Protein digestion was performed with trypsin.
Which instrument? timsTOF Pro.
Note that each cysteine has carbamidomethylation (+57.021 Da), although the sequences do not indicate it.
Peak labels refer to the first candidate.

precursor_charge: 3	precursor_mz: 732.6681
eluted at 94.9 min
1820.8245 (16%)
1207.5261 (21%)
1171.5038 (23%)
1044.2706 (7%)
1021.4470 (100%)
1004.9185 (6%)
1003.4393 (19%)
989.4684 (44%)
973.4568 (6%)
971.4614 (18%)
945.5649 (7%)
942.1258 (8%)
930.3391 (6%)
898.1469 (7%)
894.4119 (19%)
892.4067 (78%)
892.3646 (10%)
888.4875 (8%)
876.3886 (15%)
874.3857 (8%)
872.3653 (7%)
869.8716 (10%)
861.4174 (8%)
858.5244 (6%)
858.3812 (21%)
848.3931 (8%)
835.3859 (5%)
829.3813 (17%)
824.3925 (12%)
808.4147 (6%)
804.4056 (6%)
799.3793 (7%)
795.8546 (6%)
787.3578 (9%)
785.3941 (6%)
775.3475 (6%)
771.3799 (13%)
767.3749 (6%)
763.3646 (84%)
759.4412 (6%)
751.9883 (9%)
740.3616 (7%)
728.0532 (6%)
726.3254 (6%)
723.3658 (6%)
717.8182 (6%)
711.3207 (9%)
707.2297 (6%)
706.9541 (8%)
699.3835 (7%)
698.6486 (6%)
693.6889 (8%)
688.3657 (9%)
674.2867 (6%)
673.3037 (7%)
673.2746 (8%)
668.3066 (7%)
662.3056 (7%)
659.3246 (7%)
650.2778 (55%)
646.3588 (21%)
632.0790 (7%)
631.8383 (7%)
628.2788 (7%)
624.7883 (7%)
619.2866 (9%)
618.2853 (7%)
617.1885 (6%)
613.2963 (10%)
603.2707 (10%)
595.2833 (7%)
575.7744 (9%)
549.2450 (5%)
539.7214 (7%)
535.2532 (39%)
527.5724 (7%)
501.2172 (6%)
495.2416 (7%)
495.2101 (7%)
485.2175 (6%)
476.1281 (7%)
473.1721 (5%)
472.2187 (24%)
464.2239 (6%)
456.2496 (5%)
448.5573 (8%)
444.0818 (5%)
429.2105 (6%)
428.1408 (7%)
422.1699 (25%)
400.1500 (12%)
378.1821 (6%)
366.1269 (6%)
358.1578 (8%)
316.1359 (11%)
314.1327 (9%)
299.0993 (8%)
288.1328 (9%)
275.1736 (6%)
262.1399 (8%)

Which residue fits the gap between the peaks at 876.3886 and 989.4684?
Gap 113.0798: leucine or isoleucine (L/I), residue mass 113.0841.

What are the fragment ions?
- 262.14: y2
- 314.13: int. PES
- 358.16: int. EID
- 422.17: y3
- 429.21: int. LWE
- 535.25: y4
- 603.27: b5
- 613.30: int. PESWL
- 650.28: y5
- 673.27: b6-NH3
- 763.36: y6
- 799.38: int. PESWLW
- 848.39: a7
- 858.38: b7-H2O
- 876.39: b7
- 892.41: y7
- 971.46: b8-H2O
- 989.47: b8
- 1003.44: y8-H2O
- 1021.45: y8
- 1207.53: y9

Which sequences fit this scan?
TQFPESWLWEEIDLCDK [0.99]

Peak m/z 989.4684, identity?
Identity of m/z 989.4684: b8 - the first 8 residues (TQFPESWL), charge 1+.

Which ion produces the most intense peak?
m/z 1021.4470 is identified as y8, representing the last 8 residues (EEIDLCDK), charge 1+.